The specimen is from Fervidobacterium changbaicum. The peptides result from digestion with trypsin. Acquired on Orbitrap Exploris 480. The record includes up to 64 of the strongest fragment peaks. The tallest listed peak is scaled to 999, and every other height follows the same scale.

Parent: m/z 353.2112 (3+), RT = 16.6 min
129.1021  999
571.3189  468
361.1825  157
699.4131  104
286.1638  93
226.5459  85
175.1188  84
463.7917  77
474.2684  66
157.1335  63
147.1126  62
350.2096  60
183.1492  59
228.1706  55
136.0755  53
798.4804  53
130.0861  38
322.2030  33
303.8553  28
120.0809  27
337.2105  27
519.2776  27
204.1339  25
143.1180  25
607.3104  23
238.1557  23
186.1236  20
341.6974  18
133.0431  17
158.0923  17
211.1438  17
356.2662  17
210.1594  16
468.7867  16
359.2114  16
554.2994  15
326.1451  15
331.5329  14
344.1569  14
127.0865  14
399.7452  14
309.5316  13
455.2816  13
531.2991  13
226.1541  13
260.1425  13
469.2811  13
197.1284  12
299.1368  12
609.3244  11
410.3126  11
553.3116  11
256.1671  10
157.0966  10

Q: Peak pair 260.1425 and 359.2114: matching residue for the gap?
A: A difference of 99.0689 is observed; it matches valine (V), residue mass 99.0684.

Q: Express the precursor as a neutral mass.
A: 1056.612 Da, i.e. (m/z − 1.00728) × 3.

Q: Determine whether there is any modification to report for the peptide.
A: No modification to report.

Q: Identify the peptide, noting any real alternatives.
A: MKVKPLGER
Probability correct: 99%
Runners-up: none close

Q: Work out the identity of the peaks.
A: 158.0923: y1-17 | 175.1188: y1 | 183.1492: internal-PL-28 | 211.1438: internal-PL | 226.1541: internal-KP | 228.1706: internal-KV | 260.1425: b2 | 286.1638: y5^2 | 309.5316: y8^3 | 341.6974: y6-17^2 | 344.1569: y3-17 | 350.2096: y6^2 | 356.2662: internal-KVK | 359.2114: b3 | 361.1825: y3 | 399.7452: y7^2 | 455.2816: y8-17^2 | 463.7917: y8^2 | 474.2684: y4 | 553.3116: y5-18 | 571.3189: y5 | 699.4131: y6 | 798.4804: y7